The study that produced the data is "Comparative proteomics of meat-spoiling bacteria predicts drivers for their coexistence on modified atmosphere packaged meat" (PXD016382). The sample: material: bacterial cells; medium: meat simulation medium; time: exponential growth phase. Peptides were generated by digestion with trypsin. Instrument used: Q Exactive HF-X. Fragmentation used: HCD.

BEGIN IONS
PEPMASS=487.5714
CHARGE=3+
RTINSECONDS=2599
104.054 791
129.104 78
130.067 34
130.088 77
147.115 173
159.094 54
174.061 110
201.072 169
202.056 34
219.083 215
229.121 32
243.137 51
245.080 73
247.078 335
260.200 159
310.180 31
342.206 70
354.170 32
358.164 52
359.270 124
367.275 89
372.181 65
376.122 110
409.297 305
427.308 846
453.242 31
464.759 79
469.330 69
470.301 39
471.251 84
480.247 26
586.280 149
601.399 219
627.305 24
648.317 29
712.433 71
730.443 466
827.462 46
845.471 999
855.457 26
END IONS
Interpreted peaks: {"y1 +K": 147.115, "y2 +Y": 310.180, "y5 +TTD": 627.305, "b6": 648.317, "y1-H2O": 129.104, "y1-NH3": 130.088, "y10-H2O++": 586.280, "Imm-W": 159.094}
Candidates:
- RDFASAWTTDYK [very likely]
Mods: none; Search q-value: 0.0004; Neutral mass: 1459.692 Da; Stretches of unproven order: R1-A6, T8-D10